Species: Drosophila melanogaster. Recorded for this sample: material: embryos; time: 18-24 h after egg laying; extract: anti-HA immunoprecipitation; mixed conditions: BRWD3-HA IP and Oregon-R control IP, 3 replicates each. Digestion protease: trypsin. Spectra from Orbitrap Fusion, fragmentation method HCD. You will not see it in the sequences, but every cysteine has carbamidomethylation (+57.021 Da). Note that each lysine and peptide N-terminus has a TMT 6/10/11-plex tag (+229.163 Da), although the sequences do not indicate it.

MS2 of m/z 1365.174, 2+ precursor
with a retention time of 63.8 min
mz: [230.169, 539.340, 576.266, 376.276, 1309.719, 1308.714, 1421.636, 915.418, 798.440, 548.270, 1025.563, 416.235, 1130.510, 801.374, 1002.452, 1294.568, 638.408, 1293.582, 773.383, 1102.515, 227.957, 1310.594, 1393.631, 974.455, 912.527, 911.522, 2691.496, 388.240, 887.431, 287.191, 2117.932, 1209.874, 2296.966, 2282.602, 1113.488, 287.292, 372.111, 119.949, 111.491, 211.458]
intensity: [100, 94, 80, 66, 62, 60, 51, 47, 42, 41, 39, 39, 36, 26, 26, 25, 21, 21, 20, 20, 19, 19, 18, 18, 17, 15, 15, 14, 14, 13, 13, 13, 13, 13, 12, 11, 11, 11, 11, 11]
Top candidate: GECPQNSQYQPSVNLCVYK (very high, 99%)
Formula: C112[13C]8H187N29[15N]2O37S2
Calculated monoisotopic mass: 2728.3355 Da
Matched intensity: 83%
Bonds covered: 15 of 18
Source protein: Seminal fluid protein (Dmel\CG34291, A8JRD6)
Peak identities:
376.276 → y1
539.340 → y2
638.408 → y3
798.440 → y4
911.522 → y5
1025.563 → y6
1308.714 → y9
287.191 → b1
416.235 → b2
576.266 → b3
801.374 → b5
915.418 → b6
1002.452 → b7
1130.510 → b8
1293.582 → b9
1421.636 → b10
1113.488 → b8-NH3
388.240 → a2
548.270 → a3
773.383 → a5
974.455 → a7
1102.515 → a8
1393.631 → a10
230.169 → cleaved tag
912.527 → y5 iso1
1309.719 → y9 iso1